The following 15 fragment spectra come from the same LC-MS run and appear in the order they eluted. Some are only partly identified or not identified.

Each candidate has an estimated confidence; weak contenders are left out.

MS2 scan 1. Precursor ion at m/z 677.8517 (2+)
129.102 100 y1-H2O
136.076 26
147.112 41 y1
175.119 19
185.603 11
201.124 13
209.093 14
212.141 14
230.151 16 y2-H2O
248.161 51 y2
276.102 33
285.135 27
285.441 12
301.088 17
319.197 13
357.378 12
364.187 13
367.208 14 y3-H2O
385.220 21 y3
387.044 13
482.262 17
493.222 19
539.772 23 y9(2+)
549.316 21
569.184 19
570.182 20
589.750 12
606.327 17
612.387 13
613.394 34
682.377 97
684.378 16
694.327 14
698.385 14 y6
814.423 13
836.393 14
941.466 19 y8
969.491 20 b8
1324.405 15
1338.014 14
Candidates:
1) KFHQDLAEHTK via the M+1 peak, high, 99%
Bond coverage: 6 of 10

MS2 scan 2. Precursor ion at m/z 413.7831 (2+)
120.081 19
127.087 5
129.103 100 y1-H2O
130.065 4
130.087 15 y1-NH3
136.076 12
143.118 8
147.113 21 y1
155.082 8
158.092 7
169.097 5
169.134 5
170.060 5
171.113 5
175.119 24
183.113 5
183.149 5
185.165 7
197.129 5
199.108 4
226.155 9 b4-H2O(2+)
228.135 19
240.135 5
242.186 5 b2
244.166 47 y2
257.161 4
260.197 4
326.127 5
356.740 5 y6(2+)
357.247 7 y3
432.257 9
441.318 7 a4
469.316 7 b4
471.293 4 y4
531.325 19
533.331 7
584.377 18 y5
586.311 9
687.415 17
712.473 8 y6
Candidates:
1) IKINIPK via the M+1 peak, high, 99%
Bond coverage: 6 of 6

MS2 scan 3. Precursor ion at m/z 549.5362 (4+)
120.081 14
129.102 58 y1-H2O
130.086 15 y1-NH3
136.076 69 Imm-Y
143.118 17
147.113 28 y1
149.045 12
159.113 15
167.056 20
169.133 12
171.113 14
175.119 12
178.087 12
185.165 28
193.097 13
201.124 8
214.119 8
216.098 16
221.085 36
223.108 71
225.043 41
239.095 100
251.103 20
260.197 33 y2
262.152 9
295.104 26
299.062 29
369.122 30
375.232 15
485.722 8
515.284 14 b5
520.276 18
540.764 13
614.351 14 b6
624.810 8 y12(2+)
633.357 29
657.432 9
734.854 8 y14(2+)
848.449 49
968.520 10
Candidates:
1) DKTVAVLGYGSQGHAHAQN[+0.9840]LK, medium, 80%
2) DKTVAVLGYGSQ[+0.9840]GHAHAQNLK, very low, 5%
Positional isomers that this scan does not fully resolve.

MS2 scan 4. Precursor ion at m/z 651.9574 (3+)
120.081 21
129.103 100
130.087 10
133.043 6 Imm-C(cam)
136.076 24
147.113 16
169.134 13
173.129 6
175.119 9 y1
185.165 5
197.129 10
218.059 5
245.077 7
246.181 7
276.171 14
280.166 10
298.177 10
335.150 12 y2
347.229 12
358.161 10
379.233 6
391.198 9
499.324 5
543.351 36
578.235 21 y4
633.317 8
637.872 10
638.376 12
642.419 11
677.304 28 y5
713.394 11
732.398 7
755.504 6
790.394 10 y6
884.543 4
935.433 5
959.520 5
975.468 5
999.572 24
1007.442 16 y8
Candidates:
1) MNN[+0.9840]GKNSSIGC[+57.0215]IVNEC[+57.0215]R, low, 60%
2) MN[+0.9840]NGKNSSIGC[+57.0215]IVNEC[+57.0215]R, very low, 20%
3) MNNGKN[+0.9840]SSIGC[+57.0215]IVNEC[+57.0215]R, very low, 10%

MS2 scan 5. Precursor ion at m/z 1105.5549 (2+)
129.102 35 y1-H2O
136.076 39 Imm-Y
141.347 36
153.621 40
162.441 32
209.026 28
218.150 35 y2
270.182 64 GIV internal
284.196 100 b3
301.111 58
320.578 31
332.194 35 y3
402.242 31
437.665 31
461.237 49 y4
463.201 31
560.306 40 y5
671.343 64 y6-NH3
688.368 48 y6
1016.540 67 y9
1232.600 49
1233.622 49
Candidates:
1) LGIVYNTSETN[+0.9840]SQIQVENAK via the M+1 peak, fairly high, 85%
2) LGIVYN[+0.9840]TSETNSQIQVENAK via the M+1 peak, very low, 5%
Bond coverage: 7 of 19

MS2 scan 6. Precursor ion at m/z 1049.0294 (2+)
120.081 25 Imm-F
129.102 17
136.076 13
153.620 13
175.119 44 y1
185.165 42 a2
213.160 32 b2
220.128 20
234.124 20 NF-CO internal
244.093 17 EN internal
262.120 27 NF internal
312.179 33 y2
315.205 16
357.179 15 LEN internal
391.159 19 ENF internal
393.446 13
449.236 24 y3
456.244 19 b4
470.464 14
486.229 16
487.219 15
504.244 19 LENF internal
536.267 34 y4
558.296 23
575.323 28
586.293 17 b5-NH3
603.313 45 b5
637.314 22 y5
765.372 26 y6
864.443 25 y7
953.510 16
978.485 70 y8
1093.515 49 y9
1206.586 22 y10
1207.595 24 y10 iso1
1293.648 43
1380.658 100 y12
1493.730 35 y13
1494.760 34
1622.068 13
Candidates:
1) VLENFISSLDNVQTSHHR via the M+1 peak, high, 99%
Bond coverage: 14 of 17

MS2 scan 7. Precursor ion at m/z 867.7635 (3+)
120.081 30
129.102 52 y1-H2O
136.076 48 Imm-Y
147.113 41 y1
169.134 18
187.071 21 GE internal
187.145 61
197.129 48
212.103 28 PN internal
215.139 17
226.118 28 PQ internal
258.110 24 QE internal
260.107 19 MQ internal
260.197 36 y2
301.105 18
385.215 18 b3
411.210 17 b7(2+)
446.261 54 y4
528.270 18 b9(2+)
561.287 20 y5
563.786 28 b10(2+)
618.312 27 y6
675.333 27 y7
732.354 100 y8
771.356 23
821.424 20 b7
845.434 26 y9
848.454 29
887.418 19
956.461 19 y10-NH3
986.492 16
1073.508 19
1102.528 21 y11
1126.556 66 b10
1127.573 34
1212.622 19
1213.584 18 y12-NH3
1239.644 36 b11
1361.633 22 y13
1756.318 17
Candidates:
1) VERPNPQYAALMQEQLGGGN[+0.9840]GELK via the M+1 peak, fairly high, 90%
Bond coverage: 14 of 23

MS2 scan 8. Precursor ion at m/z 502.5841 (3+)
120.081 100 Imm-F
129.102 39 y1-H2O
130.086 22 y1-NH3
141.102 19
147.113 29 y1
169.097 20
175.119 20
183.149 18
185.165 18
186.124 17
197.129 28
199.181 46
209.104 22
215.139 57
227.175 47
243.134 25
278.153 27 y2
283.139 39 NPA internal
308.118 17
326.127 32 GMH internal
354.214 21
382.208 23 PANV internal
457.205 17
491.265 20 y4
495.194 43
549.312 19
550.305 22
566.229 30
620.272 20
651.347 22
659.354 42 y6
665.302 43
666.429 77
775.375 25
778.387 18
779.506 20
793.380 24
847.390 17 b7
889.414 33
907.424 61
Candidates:
1) IGMHFFNPANVMK, fairly high, 90%
Bond coverage: 4 of 12

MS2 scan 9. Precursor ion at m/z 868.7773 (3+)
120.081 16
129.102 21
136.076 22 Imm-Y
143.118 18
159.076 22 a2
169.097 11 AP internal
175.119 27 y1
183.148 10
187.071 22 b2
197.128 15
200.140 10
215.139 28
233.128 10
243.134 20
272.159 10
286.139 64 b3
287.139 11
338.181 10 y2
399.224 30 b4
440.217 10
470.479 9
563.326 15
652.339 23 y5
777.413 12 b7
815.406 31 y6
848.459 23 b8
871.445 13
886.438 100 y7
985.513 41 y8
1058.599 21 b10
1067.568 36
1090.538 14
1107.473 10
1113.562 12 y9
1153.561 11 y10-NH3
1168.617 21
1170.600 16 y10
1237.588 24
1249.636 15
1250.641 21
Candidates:
1) DAVLIQHAPIGC[+57.0215]GTGQVAYNSIYR via the M+1 peak, high, 99%
Bond coverage: 14 of 23

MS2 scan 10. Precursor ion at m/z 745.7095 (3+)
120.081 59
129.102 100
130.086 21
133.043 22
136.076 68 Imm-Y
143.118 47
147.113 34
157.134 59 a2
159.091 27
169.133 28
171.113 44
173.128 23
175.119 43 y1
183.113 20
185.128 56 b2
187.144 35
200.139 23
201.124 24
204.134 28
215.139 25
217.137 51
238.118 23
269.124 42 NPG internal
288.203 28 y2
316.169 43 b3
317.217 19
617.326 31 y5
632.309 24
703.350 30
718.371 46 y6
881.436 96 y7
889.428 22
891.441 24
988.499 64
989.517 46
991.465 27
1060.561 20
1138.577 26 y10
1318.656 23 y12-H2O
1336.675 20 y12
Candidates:
1) ALMISNPGNPTGTVYTAEELR via the M+1 peak, fairly high, 85%
Bond coverage: 9 of 20

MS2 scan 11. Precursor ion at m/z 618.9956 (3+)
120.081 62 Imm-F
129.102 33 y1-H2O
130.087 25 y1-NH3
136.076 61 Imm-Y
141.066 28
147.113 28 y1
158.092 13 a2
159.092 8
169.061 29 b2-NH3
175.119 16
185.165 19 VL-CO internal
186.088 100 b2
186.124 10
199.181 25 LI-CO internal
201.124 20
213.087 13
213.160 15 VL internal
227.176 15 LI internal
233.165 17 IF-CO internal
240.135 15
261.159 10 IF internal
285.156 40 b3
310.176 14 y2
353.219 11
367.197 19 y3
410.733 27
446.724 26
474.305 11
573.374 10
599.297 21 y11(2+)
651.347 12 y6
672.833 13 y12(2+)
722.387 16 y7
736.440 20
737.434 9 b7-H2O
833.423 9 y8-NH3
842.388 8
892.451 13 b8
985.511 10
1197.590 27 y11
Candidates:
1) ANVLIFPDIQAGNIGYK plus a sodium ion in place of a proton (+21.982 Da), site not determined, fairly high, 90%

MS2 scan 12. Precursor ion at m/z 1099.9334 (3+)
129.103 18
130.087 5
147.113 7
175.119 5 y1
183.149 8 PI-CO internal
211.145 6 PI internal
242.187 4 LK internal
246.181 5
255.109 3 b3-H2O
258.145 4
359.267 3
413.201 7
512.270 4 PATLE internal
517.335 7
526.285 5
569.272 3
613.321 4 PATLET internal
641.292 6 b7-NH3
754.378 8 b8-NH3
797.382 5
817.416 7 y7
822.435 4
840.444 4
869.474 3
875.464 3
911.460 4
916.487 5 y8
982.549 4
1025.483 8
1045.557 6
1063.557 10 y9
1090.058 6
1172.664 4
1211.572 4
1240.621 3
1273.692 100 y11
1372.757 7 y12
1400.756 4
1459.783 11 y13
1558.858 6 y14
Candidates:
1) GNTATNVLKPATLETGAVVSVPIFVNQGETIR via the M+1 peak, fairly high, 85%
Bond coverage: 8 of 31

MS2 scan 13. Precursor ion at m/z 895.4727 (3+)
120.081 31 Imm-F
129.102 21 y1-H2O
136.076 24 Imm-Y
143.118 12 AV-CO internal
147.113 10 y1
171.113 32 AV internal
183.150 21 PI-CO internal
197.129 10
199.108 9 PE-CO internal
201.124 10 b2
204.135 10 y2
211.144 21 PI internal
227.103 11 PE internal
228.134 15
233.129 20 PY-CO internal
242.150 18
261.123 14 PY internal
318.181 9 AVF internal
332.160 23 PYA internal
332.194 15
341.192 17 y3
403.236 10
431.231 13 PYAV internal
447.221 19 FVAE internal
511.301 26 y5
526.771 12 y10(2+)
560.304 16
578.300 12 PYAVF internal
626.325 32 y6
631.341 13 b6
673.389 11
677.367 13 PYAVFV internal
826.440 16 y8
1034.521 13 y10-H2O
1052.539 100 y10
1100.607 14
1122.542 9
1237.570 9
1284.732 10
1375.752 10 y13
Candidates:
1) LSPYAVFVAEGSSPIIPESIN[+0.9840]GIHGK via the M+1 peak, fairly high, 90%
Bond coverage: 10 of 25

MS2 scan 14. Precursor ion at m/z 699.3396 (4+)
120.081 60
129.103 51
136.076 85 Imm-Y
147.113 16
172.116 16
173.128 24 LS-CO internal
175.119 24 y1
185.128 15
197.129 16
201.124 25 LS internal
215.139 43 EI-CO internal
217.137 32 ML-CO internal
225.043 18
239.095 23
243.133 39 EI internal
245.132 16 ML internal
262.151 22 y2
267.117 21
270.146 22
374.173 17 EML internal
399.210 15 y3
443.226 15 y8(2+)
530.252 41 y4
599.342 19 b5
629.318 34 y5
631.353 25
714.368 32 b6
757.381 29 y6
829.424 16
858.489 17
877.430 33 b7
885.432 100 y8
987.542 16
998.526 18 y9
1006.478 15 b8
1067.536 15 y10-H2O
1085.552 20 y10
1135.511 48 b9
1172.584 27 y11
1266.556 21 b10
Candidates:
1) KLDEIDYEEMLELSSLGAQVMHSR via the M+1 peak, high, 99%
Bond coverage: 16 of 23

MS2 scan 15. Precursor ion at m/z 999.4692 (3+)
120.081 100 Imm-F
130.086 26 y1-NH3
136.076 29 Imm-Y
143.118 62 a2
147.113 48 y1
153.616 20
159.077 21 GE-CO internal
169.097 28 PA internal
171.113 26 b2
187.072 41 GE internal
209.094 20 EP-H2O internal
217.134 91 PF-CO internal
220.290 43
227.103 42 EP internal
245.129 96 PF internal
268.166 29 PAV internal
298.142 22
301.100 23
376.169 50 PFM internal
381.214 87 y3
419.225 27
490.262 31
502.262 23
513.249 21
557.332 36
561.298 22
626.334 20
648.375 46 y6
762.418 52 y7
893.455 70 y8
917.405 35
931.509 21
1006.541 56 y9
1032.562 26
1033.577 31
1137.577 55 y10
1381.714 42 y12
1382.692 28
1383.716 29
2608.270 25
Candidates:
1) GIVDP[+15.9949]EATFSSC[+57.0215]FGEPFMLMNPAVYAK via the M+2 peak, medium, 80%
2) GIVDPEATFSSC[+57.0215]FGEPFM[+15.9949]LMNPAVYAK via the M+2 peak, very low, 5%
Positional isomers that this scan does not fully resolve.

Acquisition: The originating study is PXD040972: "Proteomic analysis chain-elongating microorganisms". Experimental condition: organism: Clostridium kluyveri-dominated enrichment culture; material: cell pellet; medium: mineral medium. The peptides come from proteins digested with trypsin. Recorded with HCD fragmentation (instrument: Q Exactive).